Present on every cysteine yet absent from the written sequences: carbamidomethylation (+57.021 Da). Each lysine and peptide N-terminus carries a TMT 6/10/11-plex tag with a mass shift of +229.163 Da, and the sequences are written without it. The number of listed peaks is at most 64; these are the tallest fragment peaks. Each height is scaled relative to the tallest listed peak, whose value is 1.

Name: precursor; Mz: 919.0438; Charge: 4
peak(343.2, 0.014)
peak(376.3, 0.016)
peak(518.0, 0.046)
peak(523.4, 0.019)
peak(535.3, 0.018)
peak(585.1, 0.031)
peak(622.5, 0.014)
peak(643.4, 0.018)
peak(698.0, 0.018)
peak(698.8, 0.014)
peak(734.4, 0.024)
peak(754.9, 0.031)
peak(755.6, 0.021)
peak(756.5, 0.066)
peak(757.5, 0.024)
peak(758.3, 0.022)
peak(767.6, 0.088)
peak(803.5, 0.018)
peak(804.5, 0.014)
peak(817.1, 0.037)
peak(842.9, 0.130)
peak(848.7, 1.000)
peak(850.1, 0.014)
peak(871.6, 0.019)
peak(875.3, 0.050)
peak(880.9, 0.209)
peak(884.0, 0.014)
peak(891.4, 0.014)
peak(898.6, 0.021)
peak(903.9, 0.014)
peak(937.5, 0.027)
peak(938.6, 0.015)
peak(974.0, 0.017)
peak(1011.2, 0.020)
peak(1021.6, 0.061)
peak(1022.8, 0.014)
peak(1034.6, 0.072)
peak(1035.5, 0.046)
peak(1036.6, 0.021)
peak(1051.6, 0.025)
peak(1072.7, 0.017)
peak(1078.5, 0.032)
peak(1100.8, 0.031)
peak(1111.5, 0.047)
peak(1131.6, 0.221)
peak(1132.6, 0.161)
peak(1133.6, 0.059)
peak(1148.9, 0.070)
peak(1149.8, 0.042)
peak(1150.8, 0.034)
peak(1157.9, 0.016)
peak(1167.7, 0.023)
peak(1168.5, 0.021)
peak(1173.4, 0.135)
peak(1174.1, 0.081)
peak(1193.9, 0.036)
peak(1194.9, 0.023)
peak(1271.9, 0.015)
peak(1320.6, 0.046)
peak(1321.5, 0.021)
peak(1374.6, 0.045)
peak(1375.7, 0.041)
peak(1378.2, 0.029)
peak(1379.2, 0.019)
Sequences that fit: not identified
Observed mass: 3672.146 Da

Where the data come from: Sample species: Homo sapiens. Recorded for this sample: material: formalin-fixed paraffin-embedded tumour tissue; clinical group: soft tissue sarcoma; mixed: 10 sarcoma patient samples plus pooled reference; fraction: high-pH fraction 04. The protease used was trypsin. Spectra were recorded on Orbitrap Fusion Lumos using CID fragmentation. MS2 resolution: low (0.5 m/z tolerance).